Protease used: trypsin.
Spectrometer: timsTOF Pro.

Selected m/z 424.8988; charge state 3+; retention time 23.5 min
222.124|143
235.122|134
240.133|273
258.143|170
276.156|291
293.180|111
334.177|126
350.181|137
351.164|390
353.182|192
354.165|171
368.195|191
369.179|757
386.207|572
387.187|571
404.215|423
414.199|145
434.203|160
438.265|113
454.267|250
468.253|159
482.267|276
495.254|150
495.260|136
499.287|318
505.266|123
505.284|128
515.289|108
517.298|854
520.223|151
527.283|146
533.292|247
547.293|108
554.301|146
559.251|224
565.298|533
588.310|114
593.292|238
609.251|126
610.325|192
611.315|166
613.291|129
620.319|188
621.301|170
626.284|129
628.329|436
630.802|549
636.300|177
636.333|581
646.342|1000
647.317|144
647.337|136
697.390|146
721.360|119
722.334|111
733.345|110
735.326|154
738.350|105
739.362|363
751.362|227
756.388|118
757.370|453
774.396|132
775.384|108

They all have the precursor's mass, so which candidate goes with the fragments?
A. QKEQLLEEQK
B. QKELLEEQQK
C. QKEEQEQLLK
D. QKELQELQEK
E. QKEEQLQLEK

QKELQELQEK, candidate D.

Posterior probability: 99%
Matched peaks: 276.156 = y2, 404.215 = y3, 517.298 = y4, 646.342 = y5, 774.396 = y6, 386.207 = b3, 499.287 = b4, 756.388 = b6, 258.143 = y2-H2O, 387.187 = y3-NH3, 628.329 = y5-H2O, 757.370 = y6-NH3, 240.133 = b2-NH3, 368.195 = b3-H2O, 369.179 = b3-NH3, 610.325 = b5-NH3, 739.362 = b6-NH3